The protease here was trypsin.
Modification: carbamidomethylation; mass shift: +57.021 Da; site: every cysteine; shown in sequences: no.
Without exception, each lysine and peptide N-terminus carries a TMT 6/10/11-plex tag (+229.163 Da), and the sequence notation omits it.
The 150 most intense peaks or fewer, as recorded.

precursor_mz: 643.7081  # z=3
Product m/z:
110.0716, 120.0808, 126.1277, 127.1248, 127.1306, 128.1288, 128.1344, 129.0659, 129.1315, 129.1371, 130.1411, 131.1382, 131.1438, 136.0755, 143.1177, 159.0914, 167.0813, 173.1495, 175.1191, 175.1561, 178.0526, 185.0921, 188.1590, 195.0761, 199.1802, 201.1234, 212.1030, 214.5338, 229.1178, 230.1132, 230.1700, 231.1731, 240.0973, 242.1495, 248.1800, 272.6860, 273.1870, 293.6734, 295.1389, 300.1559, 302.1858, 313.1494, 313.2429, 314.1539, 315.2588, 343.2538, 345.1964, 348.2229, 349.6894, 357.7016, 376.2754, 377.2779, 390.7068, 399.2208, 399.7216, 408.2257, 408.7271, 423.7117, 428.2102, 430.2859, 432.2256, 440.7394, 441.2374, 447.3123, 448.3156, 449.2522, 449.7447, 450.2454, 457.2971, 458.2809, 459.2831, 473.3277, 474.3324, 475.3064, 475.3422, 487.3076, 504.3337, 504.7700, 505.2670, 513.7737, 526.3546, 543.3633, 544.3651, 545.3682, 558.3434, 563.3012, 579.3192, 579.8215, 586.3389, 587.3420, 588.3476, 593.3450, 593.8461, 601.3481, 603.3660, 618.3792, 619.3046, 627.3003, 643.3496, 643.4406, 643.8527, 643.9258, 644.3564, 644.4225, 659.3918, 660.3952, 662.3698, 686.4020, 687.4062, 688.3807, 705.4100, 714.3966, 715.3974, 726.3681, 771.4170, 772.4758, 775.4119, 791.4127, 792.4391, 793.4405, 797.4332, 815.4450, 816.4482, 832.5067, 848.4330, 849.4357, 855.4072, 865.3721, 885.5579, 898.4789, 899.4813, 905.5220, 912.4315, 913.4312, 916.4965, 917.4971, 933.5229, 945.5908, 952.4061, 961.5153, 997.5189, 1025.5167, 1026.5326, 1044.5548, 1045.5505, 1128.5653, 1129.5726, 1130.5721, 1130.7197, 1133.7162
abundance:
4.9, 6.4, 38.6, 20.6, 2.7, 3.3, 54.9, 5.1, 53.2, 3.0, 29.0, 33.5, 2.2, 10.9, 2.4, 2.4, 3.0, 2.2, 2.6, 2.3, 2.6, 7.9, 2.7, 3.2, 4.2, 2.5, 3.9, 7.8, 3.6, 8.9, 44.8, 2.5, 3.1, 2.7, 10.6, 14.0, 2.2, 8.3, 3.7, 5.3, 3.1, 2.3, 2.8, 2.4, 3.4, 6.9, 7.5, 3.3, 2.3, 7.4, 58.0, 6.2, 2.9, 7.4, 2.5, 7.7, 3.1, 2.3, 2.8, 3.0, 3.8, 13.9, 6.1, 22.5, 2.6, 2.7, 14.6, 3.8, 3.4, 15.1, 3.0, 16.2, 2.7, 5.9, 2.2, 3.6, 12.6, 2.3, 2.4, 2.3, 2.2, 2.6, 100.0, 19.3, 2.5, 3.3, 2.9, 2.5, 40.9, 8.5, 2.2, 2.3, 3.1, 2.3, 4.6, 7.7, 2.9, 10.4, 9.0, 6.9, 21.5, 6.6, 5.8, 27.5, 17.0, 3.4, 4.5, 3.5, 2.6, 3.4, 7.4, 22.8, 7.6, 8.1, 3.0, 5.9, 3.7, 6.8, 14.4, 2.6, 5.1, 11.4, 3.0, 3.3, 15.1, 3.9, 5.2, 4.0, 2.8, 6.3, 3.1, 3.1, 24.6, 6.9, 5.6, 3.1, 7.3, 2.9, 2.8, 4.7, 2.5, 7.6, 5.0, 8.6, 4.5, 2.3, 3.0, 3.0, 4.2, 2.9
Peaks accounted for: 376.2754 (y_1) | 447.3123 (y_2) | 544.3651 (y_3) | 272.6860 (y_3²⁺) | 659.3918 (y_4) | 772.4758 (y_5) | 885.5579 (y_6) | 345.1964 (b_1) | 458.2809 (b_2) | 586.3389 (b_3) | 714.3966 (b_4) | 815.4450 (b_5) | 916.4965 (b_6) | 1044.5548 (b_7) | 526.3546 (y_3-H2O) | 797.4332 (b_5-H2O) | 898.4789 (b_6-H2O) | 1026.5326 (b_7-H2O) | 430.2859 (a_2) | 558.3434 (a_3) | 686.4020 (a_4) | 201.1234 (int(LD-CO)) | 212.1030 (int(QT-H2O)) | 229.1178 (int(LD)) | 230.1132 (int(QT)) | 242.1495 (int(LQ)) | 230.1700 (intact tag) | 126.1277 (tag reporter) | 127.1248 (tag reporter) | 127.1306 (tag reporter) | 128.1288 (tag reporter) | 128.1344 (tag reporter) | 129.1315 (tag reporter) | 129.1371 (tag reporter) | 130.1411 (tag reporter) | 131.1382 (tag reporter) | 131.1438 (tag reporter) | 231.1731 (intact tag isotope) | 273.1870 (y_3²⁺ isotope) | 377.2779 (y_1 isotope) | 448.3156 (y_2 isotope) | 459.2831 (b_2 isotope) | 545.3682 (y_3 isotope) | 587.3420 (b_3 isotope) | 588.3476 (b_3 2nd isotope) | 660.3952 (y_4 isotope) | 687.4062 (a_4 isotope) | 715.3974 (b_4 isotope) | 816.4482 (b_5 isotope) | 899.4813 (b_6-H2O isotope) | 917.4971 (b_6 isotope) | 1045.5505 (b_7 isotope)
Suggested sequence: DLQQTTQLLDPAK
Probability correct: 99%
Also possible: nothing close
Elemental formula: C79[13C]8H147N19[15N]2O27
Calculated monoisotopic mass: 1928.0984 Da
Mass error: +2.1 ppm
Bonds covered: 12 of 12
Another precursor seems to contribute: M(ox)SYVEGLLSSNQK (3+), giving 504.3337 (y_2) | 618.3792 (y_3) | 627.3003 (b_3) | 705.4100 (y_4) | 726.3681 (b_4) | 792.4391 (y_5) | 855.4072 (b_5) | 905.5220 (y_6) | 912.4315 (b_6) | 1025.5167 (b_7)